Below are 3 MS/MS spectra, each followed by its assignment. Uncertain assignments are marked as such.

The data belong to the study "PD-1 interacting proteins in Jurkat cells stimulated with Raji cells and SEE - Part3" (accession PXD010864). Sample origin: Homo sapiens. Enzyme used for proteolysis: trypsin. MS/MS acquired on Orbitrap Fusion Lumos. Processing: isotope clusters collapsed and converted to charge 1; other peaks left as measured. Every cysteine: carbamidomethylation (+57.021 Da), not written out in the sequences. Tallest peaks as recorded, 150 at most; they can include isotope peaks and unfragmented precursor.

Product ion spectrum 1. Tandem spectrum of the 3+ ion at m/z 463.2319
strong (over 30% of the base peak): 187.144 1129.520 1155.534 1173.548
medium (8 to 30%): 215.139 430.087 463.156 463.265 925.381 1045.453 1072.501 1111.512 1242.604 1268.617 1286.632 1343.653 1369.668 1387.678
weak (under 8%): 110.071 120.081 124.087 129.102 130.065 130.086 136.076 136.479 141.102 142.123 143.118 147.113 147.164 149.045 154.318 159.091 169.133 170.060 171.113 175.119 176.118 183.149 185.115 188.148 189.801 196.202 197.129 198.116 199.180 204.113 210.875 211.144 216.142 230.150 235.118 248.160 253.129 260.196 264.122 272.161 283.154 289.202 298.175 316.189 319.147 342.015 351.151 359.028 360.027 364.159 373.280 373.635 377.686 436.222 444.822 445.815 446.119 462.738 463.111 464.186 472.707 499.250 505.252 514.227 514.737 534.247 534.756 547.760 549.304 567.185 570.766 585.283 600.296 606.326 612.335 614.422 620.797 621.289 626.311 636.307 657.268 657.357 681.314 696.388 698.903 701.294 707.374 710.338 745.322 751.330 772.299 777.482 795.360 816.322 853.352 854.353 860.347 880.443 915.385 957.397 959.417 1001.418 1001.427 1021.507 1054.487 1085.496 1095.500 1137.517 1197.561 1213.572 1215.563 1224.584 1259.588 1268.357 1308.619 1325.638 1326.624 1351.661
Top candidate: TLTLVDTGIGMTK with a calcium ion in place of two protons (+37.947 Da) (unlocalised) 65% / TLTIVDTGIGMTK with a calcium ion in place of two protons (+37.947 Da); the site is not settled 25%
The I/L forms fit the peaks equally well.
Explained peaks (best match): 1173.548 = y11; 187.144 = a2; 1155.534 = y11-H2O; 1286.632 = y12; 1387.678 = parent; 215.139 = b2; 1268.617 = y12-H2O; 1072.501 = y10; 143.118 = internal-GI-CO; 959.417 = y9; 188.148 = a2+i; 436.222 = y4; 129.102 = y1-H2O; 681.314 = b6; 147.113 = y1; 606.326 = y6; 130.086 = y1-NH3; 248.160 = y2; 1054.487 = y10-H2O; 171.113 = internal-GI; 707.374 = y7; 316.189 = b3; 197.129 = b2-H2O; 230.150 = y2-H2O; 549.304 = y5; 272.161 = internal-TGI; 216.142 = b2+i; 298.175 = b3-H2O; 860.347 = y8

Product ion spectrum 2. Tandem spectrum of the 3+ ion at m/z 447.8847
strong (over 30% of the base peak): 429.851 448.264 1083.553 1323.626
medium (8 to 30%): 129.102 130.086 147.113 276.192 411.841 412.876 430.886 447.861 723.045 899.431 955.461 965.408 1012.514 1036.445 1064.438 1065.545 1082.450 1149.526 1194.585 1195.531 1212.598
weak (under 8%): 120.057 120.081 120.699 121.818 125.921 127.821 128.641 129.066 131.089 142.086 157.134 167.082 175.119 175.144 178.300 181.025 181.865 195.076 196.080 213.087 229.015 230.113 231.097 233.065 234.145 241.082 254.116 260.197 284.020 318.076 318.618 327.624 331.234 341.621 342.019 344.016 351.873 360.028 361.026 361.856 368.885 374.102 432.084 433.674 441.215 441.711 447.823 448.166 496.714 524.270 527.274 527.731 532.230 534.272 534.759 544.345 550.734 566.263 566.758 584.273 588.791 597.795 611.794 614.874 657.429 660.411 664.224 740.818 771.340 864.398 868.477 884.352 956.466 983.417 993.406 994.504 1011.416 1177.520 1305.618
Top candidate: unidentified

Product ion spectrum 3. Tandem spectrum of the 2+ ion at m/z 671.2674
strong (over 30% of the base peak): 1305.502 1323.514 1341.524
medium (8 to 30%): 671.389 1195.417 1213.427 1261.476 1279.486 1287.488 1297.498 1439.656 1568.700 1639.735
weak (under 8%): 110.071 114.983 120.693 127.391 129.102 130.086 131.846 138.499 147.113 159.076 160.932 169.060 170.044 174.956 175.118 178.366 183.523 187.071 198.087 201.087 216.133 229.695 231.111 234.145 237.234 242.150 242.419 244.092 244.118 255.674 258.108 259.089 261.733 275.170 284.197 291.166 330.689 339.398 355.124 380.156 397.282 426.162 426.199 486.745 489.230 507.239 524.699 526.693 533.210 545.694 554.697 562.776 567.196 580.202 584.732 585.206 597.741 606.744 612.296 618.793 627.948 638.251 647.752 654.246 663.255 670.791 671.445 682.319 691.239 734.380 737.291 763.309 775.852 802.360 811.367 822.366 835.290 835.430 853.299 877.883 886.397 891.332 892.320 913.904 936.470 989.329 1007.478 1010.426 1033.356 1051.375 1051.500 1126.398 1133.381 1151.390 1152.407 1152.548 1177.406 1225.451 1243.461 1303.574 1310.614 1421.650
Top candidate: EFNKYDTDGSK plus a calcium ion in place of two protons (+37.947 Da), site not determined 40% / anything else 60%
Explained peaks: 1341.524 = parent; 1195.417 = b10; 1177.406 = b10-H2O; 291.166 = y3; 606.744 = y10^2; 835.290 = b6; 597.741 = y10-H2O^2; 129.102 = y1-H2O; 489.230 = y5-H2O; 554.697 = b9^2; 507.239 = y5; 147.113 = y1; 1033.356 = b8-H2O; 682.319 = b5; 533.210 = y9^2; 524.699 = y9-NH3^2; 130.086 = y1-NH3; 545.694 = b9-H2O^2; 216.133 = y2-H2O; 234.145 = y2